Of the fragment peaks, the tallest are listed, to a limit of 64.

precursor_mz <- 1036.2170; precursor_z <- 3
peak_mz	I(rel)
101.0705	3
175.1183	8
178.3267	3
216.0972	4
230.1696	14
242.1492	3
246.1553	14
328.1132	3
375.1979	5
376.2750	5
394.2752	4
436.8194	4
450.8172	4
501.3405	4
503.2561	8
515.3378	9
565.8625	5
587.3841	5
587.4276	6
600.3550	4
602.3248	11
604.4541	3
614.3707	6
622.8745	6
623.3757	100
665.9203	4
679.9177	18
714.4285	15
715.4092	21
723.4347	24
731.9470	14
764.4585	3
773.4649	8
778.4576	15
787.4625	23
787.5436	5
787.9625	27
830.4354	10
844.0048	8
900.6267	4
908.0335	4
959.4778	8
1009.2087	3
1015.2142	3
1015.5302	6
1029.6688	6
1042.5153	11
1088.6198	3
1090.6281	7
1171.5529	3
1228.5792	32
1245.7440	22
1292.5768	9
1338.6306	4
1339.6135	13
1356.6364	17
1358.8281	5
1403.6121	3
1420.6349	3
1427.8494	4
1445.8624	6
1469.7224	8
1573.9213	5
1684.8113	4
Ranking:
1. [TMT6plex]-K[TMT6plex]K[Lactyl]LETDISQIQGEM[Oxidation]EDIVQEAR, 75%
2. something unlisted, 25%
Observed mass: 3105.629 Da
Peak identities: 623.3757 (b6 2+); 1228.5792 (y11-CH4SO); 787.9625 (b9 2+ M+1); 723.4347 (b8 2+); 787.4625 (b9 2+); 1245.7440 (b6); 715.4092 (y6); 679.9177 (b7 2+); 1356.6364 (y12-CH4SO); 778.4576 (b9-H2O 2+); 714.4285 (b8-H2O 2+); 246.1553 (y2); 230.1696 (tag ion); 602.3248 (y5); 1042.5153 (y9-CH4SO); 830.4354 (y7); 1292.5768 (y11); 515.3378 (b4 2+); 959.4778 (y8); 175.1183 (y1); 503.2561 (y4); 1469.7224 (y13-CH4SO); 844.0048 (b10 2+); 614.3707 (b6-H2O 2+); 1445.8624 (b8); 1029.6688 (b4); 587.4276 (b1); 1358.8281 (b7); 565.8625 (b5 2+); 1573.9213 (b9); 787.5436 (b2); 375.1979 (y3); 908.0335 (b11 2+); 216.0972 (internal SQ); 394.2752 (b2 2+); 1427.8494 (b8-H2O); 1684.8113 (y15-CH4SO); 450.8172 (b3 2+); 900.6267 (b3); 101.0705 (immonium Q); 1171.5529 (y10-CH4SO); 242.1492 (internal QI); 1420.6349 (y12); 1403.6121 (y12-NH3)

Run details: The analysed material came from Mus musculus. Conditions of this sample: strain: C57BL/6J; material: quadriceps muscle; extract: TiO2 phosphopeptide enrichment (acetyl-lysine flow-through); sex: female; mixed groups: young, aged, aged + Corylin, pooled reference. Proteolysis: trypsin. Acquired on Orbitrap Fusion Lumos.